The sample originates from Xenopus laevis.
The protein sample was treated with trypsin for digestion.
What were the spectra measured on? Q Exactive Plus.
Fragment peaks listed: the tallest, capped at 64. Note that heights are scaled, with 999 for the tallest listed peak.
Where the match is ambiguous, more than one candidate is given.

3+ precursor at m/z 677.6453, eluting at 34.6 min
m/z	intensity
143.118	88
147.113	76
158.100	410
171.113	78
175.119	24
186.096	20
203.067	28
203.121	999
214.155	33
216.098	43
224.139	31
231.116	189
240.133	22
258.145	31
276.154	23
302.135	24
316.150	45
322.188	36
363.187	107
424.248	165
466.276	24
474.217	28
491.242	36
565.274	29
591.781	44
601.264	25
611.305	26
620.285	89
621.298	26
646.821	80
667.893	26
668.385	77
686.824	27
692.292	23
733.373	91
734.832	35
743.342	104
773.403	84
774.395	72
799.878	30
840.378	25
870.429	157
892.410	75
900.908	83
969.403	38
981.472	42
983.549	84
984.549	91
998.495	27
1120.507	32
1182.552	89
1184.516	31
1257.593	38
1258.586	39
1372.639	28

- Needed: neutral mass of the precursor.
  2029.914 Da, calculated as (m/z − 1.00728) × 3.

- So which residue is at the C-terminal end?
  Lysine, K.

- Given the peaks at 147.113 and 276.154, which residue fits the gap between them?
  Here the gap is 129.041, a match for glutamate (E) with its residue mass of 129.043.

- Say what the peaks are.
  147.113 y1, 203.067 internal SD, 203.121 a2, 216.098 internal QS, 231.116 b2, 258.145 y2-18, 276.154 y2, 302.135 y5-17^2, 316.150 internal SDI, 363.187 y3, 474.217 y4-17, 491.242 y4, 591.781 y9-18^2, 620.285 y5, 733.373 y6, 734.832 y12-17^2, 743.342 y12^2, 799.878 y13^2, 870.429 y7, 892.410 y15-17^2, 900.908 y15^2, 981.472 y8-17, 998.495 y8, 1182.552 y9-18, 1257.593 y10, 1258.586 y10 isotope

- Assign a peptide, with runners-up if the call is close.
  {"MVSDINNGW(+15.99)QHLEQSEK": "99%"}

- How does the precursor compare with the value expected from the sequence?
  Calculated m/z 677.6461 implies an error of -1.1 ppm.

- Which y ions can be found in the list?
  y1, y2, y3, y4, y5, y6, y7, y8, y10, y12, y13 and y15.

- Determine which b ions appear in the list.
  b2.

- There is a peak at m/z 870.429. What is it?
  The peak at m/z 870.429 is the ion y7, which here means the last 7 residues (HLEQSEK), charge 1+.